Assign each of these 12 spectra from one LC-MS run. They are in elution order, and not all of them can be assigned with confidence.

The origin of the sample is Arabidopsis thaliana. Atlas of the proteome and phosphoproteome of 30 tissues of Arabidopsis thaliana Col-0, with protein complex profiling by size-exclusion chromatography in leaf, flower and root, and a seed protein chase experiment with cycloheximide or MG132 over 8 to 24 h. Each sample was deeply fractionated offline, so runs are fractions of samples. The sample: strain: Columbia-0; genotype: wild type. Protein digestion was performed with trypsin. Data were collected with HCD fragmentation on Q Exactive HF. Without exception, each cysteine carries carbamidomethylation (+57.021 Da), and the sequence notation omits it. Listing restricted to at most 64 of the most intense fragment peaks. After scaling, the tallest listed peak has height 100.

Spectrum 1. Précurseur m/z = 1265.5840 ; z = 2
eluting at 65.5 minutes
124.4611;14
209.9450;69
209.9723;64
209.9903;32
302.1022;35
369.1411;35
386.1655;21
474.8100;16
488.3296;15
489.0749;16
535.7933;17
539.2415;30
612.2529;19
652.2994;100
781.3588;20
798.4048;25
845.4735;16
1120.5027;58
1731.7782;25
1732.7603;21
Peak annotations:
b3-NH3: 369.1411
b3: 386.1655
b5-NH3: 539.2415
y6: 652.2994
b7-NH3: 781.3588
b7: 798.4048
y10: 1120.5027
y15: 1731.7782
Assignment: QEQLGLEPEQQEPELEPSSSM[Oxidation]K selected as M+1
Conf.: 0.55

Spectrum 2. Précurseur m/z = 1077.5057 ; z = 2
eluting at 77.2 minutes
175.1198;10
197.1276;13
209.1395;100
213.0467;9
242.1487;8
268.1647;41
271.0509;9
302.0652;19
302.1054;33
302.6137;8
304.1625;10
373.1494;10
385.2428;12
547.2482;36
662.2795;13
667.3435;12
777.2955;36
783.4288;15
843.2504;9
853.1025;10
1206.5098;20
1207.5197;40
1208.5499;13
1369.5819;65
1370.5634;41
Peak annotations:
y1: 175.1198
b2-H2O: 197.1276
internal AVA: 242.1487
b3-H2O: 268.1647
y2: 304.1625
b4: 385.2428
y5: 547.2482
y6: 662.2795
b7-NH3: 667.3435
y7: 777.2955
b8: 783.4288
y11: 1206.5098
y11 isotope: 1207.5197
y12: 1369.5819
Assignment: ITAVANNVYGCLVDDGGEER selected as M+2
Conf.: 0.90

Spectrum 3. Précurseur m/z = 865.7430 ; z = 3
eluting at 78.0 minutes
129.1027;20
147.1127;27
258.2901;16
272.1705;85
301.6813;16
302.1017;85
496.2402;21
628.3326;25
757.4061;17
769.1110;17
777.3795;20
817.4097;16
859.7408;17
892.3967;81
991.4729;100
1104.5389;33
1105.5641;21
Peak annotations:
y1-H2O: 129.1027
y1: 147.1127
y9++: 496.2402
b5: 628.3326
y7: 777.3795
p-NH3+++: 859.7408
y8: 892.3967
y9: 991.4729
b9: 1104.5389
Assignment: KEEQIEIM[Oxidation]SEGEAIVDDGSNKEK selected as M+1
Conf.: 0.45
Competing matches: KEEQIELM[Oxidation]SEGEAIVDDGSNKEK selected as M+1, probability 0.45
Mass alone cannot separate the I and L versions.

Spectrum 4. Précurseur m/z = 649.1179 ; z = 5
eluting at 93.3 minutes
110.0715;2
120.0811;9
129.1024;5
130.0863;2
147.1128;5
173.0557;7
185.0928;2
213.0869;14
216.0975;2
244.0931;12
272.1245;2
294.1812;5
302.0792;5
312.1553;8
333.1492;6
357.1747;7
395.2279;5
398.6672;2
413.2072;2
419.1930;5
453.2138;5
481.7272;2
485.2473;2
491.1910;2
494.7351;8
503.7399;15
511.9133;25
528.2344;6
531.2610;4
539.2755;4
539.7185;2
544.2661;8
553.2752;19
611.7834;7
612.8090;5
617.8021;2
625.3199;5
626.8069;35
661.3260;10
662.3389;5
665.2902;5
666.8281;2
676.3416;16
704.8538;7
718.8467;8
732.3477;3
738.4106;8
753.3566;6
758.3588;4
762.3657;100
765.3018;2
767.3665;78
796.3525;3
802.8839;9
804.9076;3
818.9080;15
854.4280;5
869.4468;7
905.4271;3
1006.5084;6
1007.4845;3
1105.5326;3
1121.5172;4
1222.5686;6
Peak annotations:
immonium H: 110.0715
immonium F: 120.0811
y1-H2O: 129.1024
y1-NH3: 130.0863
y1: 147.1128
internal GD: 173.0557
internal PD-CO: 185.0928
internal PD: 213.0869
internal VGD: 272.1245
y2: 294.1812
internal PDV: 312.1553
internal GDLA: 357.1747
y3: 395.2279
internal FVGD: 419.1930
b8++: 453.2138
b4: 485.2473
b9-H2O++: 494.7351
b9++: 503.7399
y13+++: 511.9133
b10-H2O++: 544.2661
b10++: 553.2752
y10++: 611.7834
b11-H2O++: 617.8021
y5: 625.3199
b11++: 626.8069
y11++: 661.3260
internal PDVTDH: 665.2902
b12++: 676.3416
b13++: 704.8538
y12++: 718.8467
y6: 738.4106
b14-H2O++: 753.3566
y13-H2O++: 758.3588
b14++: 762.3657
y13++: 767.3665
y14++: 802.8839
b15++: 818.9080
b16++: 854.4280
y7: 869.4468
b8: 905.4271
y8: 1006.5084
b10: 1105.5326
y9: 1121.5172
y10: 1222.5686
Assignment: RQAEGPEHTVFVGDLAPDVTDHMLTETFK selected as M+1
Conf.: 0.99

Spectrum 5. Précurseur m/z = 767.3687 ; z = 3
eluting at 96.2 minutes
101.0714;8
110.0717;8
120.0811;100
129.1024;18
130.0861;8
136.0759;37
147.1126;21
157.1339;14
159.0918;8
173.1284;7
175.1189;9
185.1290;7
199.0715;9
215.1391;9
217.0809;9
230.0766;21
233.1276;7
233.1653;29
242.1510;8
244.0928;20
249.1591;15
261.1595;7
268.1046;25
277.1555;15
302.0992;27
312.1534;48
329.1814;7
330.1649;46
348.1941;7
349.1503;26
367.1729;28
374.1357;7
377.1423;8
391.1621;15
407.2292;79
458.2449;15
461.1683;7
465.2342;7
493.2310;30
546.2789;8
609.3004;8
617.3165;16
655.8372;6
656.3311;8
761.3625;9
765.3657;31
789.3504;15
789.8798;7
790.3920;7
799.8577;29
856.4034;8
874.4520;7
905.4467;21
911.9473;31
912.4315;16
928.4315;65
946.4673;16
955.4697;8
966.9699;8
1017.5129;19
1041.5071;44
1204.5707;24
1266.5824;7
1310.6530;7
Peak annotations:
a1: 101.0714
immonium H: 110.0717
immonium F: 120.0811
y1-H2O: 129.1024
y1-NH3: 130.0861
immonium Y: 136.0759
y1: 147.1126
immonium W: 159.0918
b2: 244.0928
b3-NH3: 374.1357
b3: 391.1621
y3: 407.2292
b4-NH3: 461.1683
p-H2O+++: 761.3625
y13++: 789.8798
y15++: 911.9473
y16-H2O++: 946.4673
y16++: 955.4697
y10: 1266.5824
Assignment: QDFSPFNVVAW[Dioxidation]HGNYVPYK
Conf.: 0.35

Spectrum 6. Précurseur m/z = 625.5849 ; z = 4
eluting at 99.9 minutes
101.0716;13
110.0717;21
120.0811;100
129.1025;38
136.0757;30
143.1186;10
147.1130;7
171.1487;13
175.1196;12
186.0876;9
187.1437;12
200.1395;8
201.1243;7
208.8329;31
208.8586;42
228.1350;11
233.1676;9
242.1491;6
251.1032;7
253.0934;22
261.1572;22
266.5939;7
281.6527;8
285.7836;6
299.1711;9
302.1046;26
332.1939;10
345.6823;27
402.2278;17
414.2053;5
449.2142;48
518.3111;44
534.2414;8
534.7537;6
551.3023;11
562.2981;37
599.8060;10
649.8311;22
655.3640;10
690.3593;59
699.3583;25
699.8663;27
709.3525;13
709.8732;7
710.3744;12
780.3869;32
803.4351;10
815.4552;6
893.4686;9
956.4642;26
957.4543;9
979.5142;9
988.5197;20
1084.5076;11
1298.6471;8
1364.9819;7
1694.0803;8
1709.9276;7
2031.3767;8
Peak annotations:
immonium Q: 101.0716
immonium H: 110.0717
immonium F: 120.0811
y1: 175.1196
internal AN: 186.0876
internal NL-CO: 200.1395
internal VT: 201.1243
internal NL: 228.1350
internal IQ: 242.1491
b2: 253.0934
b5++: 281.6527
internal IAN: 299.1711
b6++: 345.6823
b7++: 402.2278
b4: 449.2142
y4: 518.3111
y9-NH3++: 534.2414
b10++: 551.3023
b5: 562.2981
y11++: 649.8311
y5: 655.3640
b6: 690.3593
y12++: 699.3583
y12++ isotope: 699.8663
b7: 803.4351
y8: 956.4642
b9: 988.5197
y9: 1084.5076
y11: 1298.6471
Assignment: HDPVIQIANLVTLQGEDHPFVR selected as M+1
Conf.: 0.99

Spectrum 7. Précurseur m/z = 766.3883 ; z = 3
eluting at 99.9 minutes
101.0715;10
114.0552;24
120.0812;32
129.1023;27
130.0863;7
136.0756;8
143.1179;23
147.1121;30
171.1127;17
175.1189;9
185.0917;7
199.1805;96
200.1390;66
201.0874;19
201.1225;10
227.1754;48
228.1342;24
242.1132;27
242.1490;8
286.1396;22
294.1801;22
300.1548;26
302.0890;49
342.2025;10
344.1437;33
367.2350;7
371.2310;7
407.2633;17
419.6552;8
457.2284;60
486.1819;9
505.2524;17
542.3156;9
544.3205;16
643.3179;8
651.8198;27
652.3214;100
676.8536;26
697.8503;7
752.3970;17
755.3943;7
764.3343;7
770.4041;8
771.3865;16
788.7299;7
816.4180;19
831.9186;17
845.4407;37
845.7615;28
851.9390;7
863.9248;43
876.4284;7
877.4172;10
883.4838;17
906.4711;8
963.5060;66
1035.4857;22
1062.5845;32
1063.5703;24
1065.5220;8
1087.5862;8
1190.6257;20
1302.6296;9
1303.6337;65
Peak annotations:
immonium F: 120.0812
y1-H2O: 129.1023
y1-NH3: 130.0863
y1: 147.1121
a2: 199.1805
b2: 227.1754
internal IGG: 228.1342
internal DIG: 286.1396
b3: 342.2025
internal LDD: 344.1437
y3: 407.2633
b4: 457.2284
y4: 544.3205
y20+++: 652.3214
y14++: 697.8503
b8: 755.3943
y15++: 771.3865
y18-CH4SO++: 831.9186
y18++: 863.9248
y8: 906.4711
y9: 963.5060
y21++: 1035.4857
y10: 1062.5845
y12: 1190.6257
Assignment: ILDDIGGAFGM[Oxidation]GAVGGSAFHFIK selected as M+1
Conf.: 0.99

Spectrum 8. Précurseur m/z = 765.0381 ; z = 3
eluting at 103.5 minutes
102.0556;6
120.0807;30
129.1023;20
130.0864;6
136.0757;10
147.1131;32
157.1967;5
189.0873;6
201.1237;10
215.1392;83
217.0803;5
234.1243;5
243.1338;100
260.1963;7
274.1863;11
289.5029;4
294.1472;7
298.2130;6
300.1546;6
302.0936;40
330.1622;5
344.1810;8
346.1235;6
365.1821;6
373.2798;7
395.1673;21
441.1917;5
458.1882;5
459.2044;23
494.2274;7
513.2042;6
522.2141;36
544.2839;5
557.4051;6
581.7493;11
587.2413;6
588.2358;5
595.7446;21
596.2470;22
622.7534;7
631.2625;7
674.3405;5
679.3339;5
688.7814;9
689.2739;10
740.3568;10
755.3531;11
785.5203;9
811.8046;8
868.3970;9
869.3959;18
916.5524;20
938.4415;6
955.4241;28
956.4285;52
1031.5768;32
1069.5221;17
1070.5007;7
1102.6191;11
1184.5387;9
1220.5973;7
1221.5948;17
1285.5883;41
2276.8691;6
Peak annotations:
immonium F: 120.0807
y1-H2O: 129.1023
y1-NH3: 130.0864
immonium Y: 136.0757
y1: 147.1131
a2: 189.0873
b2: 217.0803
y2: 260.1963
internal IAL: 298.2130
internal DIA: 300.1546
y3: 373.2798
b9-H2O++: 513.2042
b9++: 522.2141
y5: 557.4051
b10-NH3++: 587.2413
b10++: 595.7446
b10++ isotope: 596.2470
b11-NH3++: 622.7534
b11++: 631.2625
b12++: 688.7814
y7: 785.5203
b14++: 811.8046
y8: 916.5524
y9: 1031.5768
y10: 1102.6191
Assignment: DTSHYHSTNFADMDIALLLK selected as M+1
Conf.: 0.99

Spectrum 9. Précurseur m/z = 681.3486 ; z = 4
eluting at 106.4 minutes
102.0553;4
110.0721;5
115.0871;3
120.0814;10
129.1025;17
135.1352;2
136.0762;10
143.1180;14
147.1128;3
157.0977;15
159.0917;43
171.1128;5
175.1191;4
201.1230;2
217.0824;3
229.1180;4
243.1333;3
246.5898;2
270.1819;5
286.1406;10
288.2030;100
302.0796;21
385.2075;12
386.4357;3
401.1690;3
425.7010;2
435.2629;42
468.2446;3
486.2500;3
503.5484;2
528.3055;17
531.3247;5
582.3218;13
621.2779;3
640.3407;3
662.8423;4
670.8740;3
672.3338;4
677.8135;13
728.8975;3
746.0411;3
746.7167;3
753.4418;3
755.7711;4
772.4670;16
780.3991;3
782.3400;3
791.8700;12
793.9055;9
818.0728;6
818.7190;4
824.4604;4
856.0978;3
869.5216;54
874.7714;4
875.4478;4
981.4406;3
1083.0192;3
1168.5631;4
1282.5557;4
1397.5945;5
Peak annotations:
immonium E: 102.0553
immonium H: 110.0721
a2: 129.1025
internal GL-CO: 143.1180
b2: 157.0977
immonium W: 159.0917
internal GL: 171.1128
y1: 175.1191
internal LD-CO: 201.1230
internal DT: 217.0824
internal LD: 229.1180
b3: 270.1819
internal GLD: 286.1406
y2: 288.2030
b4: 385.2075
internal DGLD: 401.1690
y8++: 435.2629
b5-H2O: 468.2446
b5: 486.2500
y9++: 528.3055
y4: 531.3247
internal PGAIKD: 582.3218
y12++: 670.8740
y20+++: 746.0411
y7: 772.4670
y14++: 793.9055
y22+++: 818.0728
y8: 869.5216
y24+++: 874.7714
Assignment: VGLDTAEAQHLMDGLDWPGAIKDIR selected as M+1
Conf.: 0.98

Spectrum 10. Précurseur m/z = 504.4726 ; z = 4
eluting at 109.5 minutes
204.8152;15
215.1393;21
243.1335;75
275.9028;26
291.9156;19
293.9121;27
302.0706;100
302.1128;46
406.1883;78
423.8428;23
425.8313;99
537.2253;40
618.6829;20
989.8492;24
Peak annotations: none
Assignment: unknown

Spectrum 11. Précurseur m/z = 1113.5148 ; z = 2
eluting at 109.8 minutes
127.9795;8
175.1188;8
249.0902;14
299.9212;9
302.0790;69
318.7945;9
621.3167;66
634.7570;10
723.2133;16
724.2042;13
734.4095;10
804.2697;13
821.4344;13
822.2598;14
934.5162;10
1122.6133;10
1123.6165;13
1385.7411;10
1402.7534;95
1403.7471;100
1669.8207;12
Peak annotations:
y1: 175.1188
b2: 249.0902
y5: 621.3167
b6: 723.2133
b7-H2O: 804.2697
y7: 821.4344
y8: 934.5162
y13: 1402.7534
y13 isotope: 1403.7471
Assignment: TM[Oxidation]EDDDVPNSGLLSLPFMAR selected as M+2
Conf.: 0.85
Competing matches: TM[Oxidation]EDDDVPN[Deamidated]SGLLSLPFMAR selected as M+1, probability 0.05
Deamidation and a 13C precursor both add about 1 Da.

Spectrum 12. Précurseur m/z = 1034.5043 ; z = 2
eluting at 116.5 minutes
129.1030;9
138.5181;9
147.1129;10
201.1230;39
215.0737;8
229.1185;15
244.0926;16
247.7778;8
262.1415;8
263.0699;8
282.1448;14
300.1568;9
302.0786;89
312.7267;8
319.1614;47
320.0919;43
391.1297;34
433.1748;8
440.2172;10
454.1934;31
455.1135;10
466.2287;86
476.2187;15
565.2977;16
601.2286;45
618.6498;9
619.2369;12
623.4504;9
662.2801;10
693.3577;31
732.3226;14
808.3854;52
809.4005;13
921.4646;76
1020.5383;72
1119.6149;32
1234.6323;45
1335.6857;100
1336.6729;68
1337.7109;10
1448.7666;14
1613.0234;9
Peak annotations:
y1-H2O: 129.1030
y1: 147.1129
a2: 201.1230
b2: 229.1185
internal DQ: 244.0926
y2: 262.1415
internal DM[Oxidation]: 263.0699
b3-H2O: 282.1448
b3: 300.1568
y3: 319.1614
internal GDM[Oxidation]: 320.0919
internal AGDM[Oxidation]: 391.1297
internal GDM[Oxidation]I: 433.1748
b5-H2O: 454.1934
y4: 466.2287
y5: 565.2977
b6-H2O: 601.2286
b6: 619.2369
y6: 693.3577
b7: 732.3226
y7: 808.3854
y8: 921.4646
y9: 1020.5383
y10: 1119.6149
y11: 1234.6323
y12: 1335.6857
y13: 1448.7666
Assignment: EVAGDM[Oxidation]ITDVVLDQVFGDK selected as M+1
Conf.: 0.99